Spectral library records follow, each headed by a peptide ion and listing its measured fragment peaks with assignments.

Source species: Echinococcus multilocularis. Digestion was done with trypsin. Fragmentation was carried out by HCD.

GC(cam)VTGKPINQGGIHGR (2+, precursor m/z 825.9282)
1) MZ 116.50, intensity 4
2) MZ 129.10, intensity 31
3) MZ 175.12, intensity 3, ion y1
4) MZ 186.12, intensity 12, ion int GK
5) MZ 190.06, intensity 2, ion a2
6) MZ 201.03, intensity 4
7) MZ 201.12, intensity 6, ion int VT
8) MZ 216.78, intensity 2
9) MZ 218.06, intensity 27, ion b2
10) MZ 226.12, intensity 9
11) MZ 232.14, intensity 5, ion y2
12) MZ 287.17, intensity 13, ion int TGK
13) MZ 317.13, intensity 10, ion b3
14) MZ 366.18, intensity 2
15) MZ 369.20, intensity 5, ion y3
16) MZ 384.19, intensity 2
17) MZ 400.17, intensity 3, ion b4-H2O
18) MZ 418.18, intensity 9, ion b4
19) MZ 457.19, intensity 2, ion b5-H2O
20) MZ 475.20, intensity 4, ion b5
21) MZ 524.79, intensity 5, ion y10 2+
22) MZ 539.31, intensity 2, ion y5
23) MZ 588.83, intensity 3, ion y11 2+
24) MZ 596.33, intensity 7, ion y6
25) MZ 599.30, intensity 2
26) MZ 617.34, intensity 2, ion y12 2+
27) MZ 667.87, intensity 4, ion y13 2+
28) MZ 724.38, intensity 4, ion y7
29) MZ 816.93, intensity 2, ion prec-H2O 2+
30) MZ 817.42, intensity 5, ion prec-NH3 2+
31) MZ 838.43, intensity 9, ion y8
32) MZ 951.52, intensity 3, ion y9
33) MZ 988.53, intensity 2
34) MZ 1030.56, intensity 2
35) MZ 1031.54, intensity 10, ion y10-NH3
36) MZ 1048.56, intensity 100, ion y10
37) MZ 1176.67, intensity 4, ion y11
38) MZ 1233.68, intensity 12, ion y12
39) MZ 1334.73, intensity 9, ion y13
40) MZ 1433.82, intensity 2
Probability: 99%

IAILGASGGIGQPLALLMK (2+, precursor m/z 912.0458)
1) MZ 129.10, intensity 17, ion y1-H2O
2) MZ 136.08, intensity 11
3) MZ 147.11, intensity 20, ion y1
4) MZ 157.13, intensity 23, ion a2
5) MZ 171.11, intensity 11, ion int LG
6) MZ 183.15, intensity 10, ion int PL-CO
7) MZ 185.13, intensity 100, ion b2
8) MZ 199.18, intensity 16, ion int IL-CO
9) MZ 211.14, intensity 13, ion int PL
10) MZ 227.17, intensity 17, ion int IL
11) MZ 242.15, intensity 25, ion int LGA
12) MZ 253.19, intensity 37
13) MZ 278.15, intensity 24, ion y2
14) MZ 282.18, intensity 20, ion int PLA
15) MZ 284.20, intensity 16, ion int ILG
16) MZ 298.21, intensity 91, ion b3
17) MZ 302.65, intensity 20
18) MZ 310.21, intensity 10
19) MZ 311.17, intensity 12
20) MZ 313.19, intensity 37
21) MZ 327.24, intensity 14
22) MZ 355.23, intensity 31, ion int AILG
23) MZ 381.25, intensity 8
24) MZ 391.24, intensity 22, ion y3
25) MZ 395.26, intensity 20, ion int PLAL
26) MZ 398.28, intensity 16
27) MZ 426.27, intensity 34
28) MZ 443.22, intensity 9
29) MZ 504.32, intensity 26, ion y4
30) MZ 508.35, intensity 23, ion int PLALL
31) MZ 575.36, intensity 20, ion y5
32) MZ 580.35, intensity 11
33) MZ 693.44, intensity 9
34) MZ 740.43, intensity 11, ion b9
35) MZ 785.50, intensity 81, ion y7
36) MZ 970.57, intensity 44, ion y9
37) MZ 1140.69, intensity 13, ion y11
38) MZ 1197.70, intensity 27, ion y12
39) MZ 1284.73, intensity 24, ion y13
40) MZ 1412.79, intensity 30, ion y15
Probability: 99%